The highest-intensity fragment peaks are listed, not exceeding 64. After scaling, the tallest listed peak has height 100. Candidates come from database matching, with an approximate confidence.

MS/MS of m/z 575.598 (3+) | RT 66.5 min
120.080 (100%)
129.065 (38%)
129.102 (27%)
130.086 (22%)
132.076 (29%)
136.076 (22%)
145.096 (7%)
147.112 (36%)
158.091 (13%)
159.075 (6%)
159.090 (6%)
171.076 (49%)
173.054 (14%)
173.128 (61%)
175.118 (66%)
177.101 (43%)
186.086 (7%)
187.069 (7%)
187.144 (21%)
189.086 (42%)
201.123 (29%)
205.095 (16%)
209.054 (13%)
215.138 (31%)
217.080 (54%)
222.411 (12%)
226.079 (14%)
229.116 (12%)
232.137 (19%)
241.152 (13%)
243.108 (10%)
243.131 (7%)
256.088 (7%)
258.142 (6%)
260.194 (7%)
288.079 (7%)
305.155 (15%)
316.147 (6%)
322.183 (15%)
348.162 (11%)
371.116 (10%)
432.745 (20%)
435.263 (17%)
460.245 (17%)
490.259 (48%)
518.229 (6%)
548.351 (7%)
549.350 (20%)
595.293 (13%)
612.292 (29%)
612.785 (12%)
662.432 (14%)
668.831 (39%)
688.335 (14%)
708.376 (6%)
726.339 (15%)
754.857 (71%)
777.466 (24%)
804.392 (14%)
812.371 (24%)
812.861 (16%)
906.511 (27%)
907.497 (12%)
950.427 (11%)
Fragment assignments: 175.118 = y1 +R, 322.183 = y2 +F, 595.293 = y5 +AAM, 708.376 = y6 +L, 432.745 = y7++ +R, 490.259 = y8++ +D, 612.292 = y10++ +ED, 668.831 = y11++ +I, 726.339 = y12++ +D, 754.857 = y13++ +G, 812.371 = y14++ +D, 217.080 = b2 +TD, 158.091 = y1-NH3, 305.155 = y2-NH3, 256.088 = b3-H2O, 371.116 = b4-H2O, 189.086 = a2, 173.054 = int(DG), 201.123 = int(DI-CO), 215.138 = int(IE-CO), 229.116 = int(DI), 243.131 = int(IE), 288.079 = int(DGD), 120.080 = imm F
Match: TDGDIEDDRLAAMFR
Certainty: confident, 99%
Mods: none; Formula: C71H113N21O27S; Calculated mass: 1723.7835 Da; Matched intensity: 49%; Bonds covered: 11 of 14; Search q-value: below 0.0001; Protein match: Acetyl-CoA carboxylase 1 (Acaca, Q5SWU9); Location: 1294-1308

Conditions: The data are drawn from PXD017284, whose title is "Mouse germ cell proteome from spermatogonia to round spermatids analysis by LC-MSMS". The sample derives from Mus musculus. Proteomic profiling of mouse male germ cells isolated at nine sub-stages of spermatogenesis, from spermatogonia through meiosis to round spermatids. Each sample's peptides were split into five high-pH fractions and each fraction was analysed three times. Sample conditions: material: male germ cells; fraction: fraction 1. The sample was digested using trypsin. MS instrument: Q Exactive HF | fragmentation: HCD.